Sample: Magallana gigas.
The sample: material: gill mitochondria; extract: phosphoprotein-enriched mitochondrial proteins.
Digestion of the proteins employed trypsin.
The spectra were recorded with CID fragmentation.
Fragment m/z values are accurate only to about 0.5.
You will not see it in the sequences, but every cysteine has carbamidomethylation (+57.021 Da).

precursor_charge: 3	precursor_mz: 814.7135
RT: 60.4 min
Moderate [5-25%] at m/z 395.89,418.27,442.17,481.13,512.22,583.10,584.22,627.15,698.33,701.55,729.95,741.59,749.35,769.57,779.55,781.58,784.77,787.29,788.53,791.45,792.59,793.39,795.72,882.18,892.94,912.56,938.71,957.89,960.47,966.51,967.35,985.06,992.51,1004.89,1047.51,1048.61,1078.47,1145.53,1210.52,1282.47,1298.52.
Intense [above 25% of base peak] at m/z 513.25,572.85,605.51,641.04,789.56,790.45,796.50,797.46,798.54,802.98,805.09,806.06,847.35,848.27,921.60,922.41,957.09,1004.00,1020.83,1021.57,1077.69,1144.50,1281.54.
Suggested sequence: QCLGAAGPNDKDAPSIGPCDGSVR (probable)
Share of listed intensity explained: 56%
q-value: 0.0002
Source protein: Polypeptide N-acetylgalactosaminyltransferase (A0A8W8MGG8)
Residues: 585-608
Species: Magallana gigas
Precursor neutral mass: 2441.119 Da
Residues the ladder does not order: Q1-C2, P8-N9, K11-A13, P18-D20, G21-R24
Annotated peaks:
m/z 395.89: y(7)++
m/z 418.27: y(4)
m/z 442.17: b(4)-NH3
m/z 512.22: b(5)-H2O
m/z 572.85: y(11)++
m/z 584.22: b(6)-NH3
m/z 698.33: b(14)++
m/z 729.95: y(14)++
m/z 787.29: y(15)++
m/z 789.56: b(16)-H2O++
m/z 790.45: y(7)
m/z 791.45: y(7) iso1
m/z 798.54: b(16)++
m/z 847.35: y(8)
m/z 848.27: y(8) iso1
m/z 892.94: y(17)++
m/z 921.60: y(18)++
m/z 957.09: y(19)++
m/z 960.47: y(9)
m/z 992.51: y(20)++
m/z 1004.00: b(20)-H2O++
m/z 1020.83: y(21)++
m/z 1047.51: y(10)
m/z 1048.61: y(10) iso1
m/z 1077.69: y(22)++
m/z 1144.50: y(11)
m/z 1145.53: y(11) iso1
m/z 1298.52: b(13)